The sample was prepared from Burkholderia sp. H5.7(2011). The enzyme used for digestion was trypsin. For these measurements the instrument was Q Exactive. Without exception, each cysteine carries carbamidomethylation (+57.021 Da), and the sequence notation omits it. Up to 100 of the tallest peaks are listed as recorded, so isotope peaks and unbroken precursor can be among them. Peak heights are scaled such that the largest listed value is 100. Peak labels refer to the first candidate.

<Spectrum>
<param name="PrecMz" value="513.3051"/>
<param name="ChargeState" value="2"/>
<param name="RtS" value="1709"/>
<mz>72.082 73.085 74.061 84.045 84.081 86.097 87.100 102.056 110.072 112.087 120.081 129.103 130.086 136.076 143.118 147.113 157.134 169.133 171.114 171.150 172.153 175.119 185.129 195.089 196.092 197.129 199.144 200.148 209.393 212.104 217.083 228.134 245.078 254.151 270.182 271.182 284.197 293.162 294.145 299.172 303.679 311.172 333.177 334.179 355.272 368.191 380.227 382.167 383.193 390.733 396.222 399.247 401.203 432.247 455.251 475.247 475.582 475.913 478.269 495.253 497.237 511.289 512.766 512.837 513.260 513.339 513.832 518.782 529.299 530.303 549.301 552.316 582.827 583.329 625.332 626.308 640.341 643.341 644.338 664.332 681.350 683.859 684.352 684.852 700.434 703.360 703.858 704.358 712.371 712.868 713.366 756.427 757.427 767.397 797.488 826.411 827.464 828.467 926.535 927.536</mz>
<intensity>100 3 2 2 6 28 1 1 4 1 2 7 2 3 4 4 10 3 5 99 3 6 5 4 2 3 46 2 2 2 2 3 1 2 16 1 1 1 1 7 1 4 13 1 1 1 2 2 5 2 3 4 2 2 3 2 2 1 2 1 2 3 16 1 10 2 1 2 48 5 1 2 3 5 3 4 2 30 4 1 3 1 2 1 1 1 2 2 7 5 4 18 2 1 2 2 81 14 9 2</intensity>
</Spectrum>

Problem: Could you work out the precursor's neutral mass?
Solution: 1024.596 Da, calculated as (m/z − 1.00728) × 2.

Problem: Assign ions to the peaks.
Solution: y1 at 147.113, y3 at 333.177, y4 at 432.247, y5 at 529.299, y6 at 643.341, y7 at 756.427, y8 at 827.464, y9 at 926.535, b2 at 199.144, b3 at 270.182, y1-18 at 129.103, y1-17 at 130.086, y5-18 at 511.289, y6-18 at 625.332, a2 at 171.150, VA-28 internal at 143.118, AI-28 internal at 157.134, PV-28 internal at 169.133, VA internal at 171.114, AI internal at 185.129, PV internal at 197.129, NP internal at 212.104, IN internal at 228.134, PVG internal at 254.151, VAI internal at 284.197, AIN internal at 299.172, NPV internal at 311.172, NPVG internal at 368.191, PVGE internal at 383.193, AINP internal at 396.222, imm(V) at 72.082, imm(E-18) at 84.045, imm(K-17) at 84.081, imm(L/I) at 86.097, imm(E) at 102.056, imm(V) 13C at 73.085, imm(L/I) 13C at 87.100, a2 13C at 172.153, b2 13C at 200.148, b3 13C at 271.182, y3 13C at 334.179, y5 13C at 530.303, y7 13C at 757.427, y8 13C at 828.467, y9 13C at 927.536

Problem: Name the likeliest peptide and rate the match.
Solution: {"VVAINPVGEK": 0.99}

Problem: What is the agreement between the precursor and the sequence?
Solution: By calculation the m/z is 513.3031, which means an error of +3.8 ppm.